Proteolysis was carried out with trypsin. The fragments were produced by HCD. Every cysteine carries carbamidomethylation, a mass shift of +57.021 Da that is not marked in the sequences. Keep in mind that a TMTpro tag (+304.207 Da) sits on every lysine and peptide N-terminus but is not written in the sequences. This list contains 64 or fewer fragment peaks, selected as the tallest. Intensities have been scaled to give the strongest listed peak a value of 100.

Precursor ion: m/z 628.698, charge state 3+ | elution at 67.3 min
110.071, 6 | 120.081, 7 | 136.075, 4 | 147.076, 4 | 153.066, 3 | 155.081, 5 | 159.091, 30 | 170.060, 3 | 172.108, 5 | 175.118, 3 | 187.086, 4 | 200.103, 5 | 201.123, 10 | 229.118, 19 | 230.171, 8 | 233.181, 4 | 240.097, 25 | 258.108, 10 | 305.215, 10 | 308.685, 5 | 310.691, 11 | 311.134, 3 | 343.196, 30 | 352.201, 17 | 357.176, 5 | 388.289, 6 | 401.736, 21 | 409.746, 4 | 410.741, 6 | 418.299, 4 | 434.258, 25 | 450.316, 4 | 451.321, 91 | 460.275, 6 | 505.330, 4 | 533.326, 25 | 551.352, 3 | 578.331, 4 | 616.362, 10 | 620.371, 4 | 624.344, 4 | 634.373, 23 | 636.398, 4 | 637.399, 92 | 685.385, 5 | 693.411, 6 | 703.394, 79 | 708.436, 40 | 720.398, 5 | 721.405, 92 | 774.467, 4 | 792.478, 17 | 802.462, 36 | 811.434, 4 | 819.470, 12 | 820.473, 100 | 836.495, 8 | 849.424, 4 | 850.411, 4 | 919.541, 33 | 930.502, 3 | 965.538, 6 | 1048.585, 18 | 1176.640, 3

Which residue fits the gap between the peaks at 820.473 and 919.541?
The difference is 99.068, which corresponds to valine (V), residue mass 99.068.

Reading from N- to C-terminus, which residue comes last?
Lysine, written K.

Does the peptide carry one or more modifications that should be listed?
No, there is none to report.

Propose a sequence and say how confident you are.
  EVTSVVEQAWK (prob. 99%)

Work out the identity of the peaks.
159.09 Imm-W; 172.11 QA-CO internal; 200.10 QA internal; 201.12 VT internal; 229.12 VE internal; 240.10 EQ-H2O internal; 258.11 EQ internal; 305.22 tag ion; 310.69 y2-NH3++; 357.18 VEQ internal; 434.26 b1; 451.32 y1; 505.33 a2; 533.33 b2; 616.36 b3-H2O; 620.37 y2-NH3; 634.37 b3; 637.40 y2; 693.41 a4; 703.39 b4-H2O; 708.44 y3; 721.41 b4; 792.48 a5; 802.46 b5-H2O; 819.47 y4-NH3; 820.47 b5; 836.50 y4; 919.54 b6; 965.54 y5; 1048.59 b7; 1176.64 b8

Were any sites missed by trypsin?
Missed sites: 0.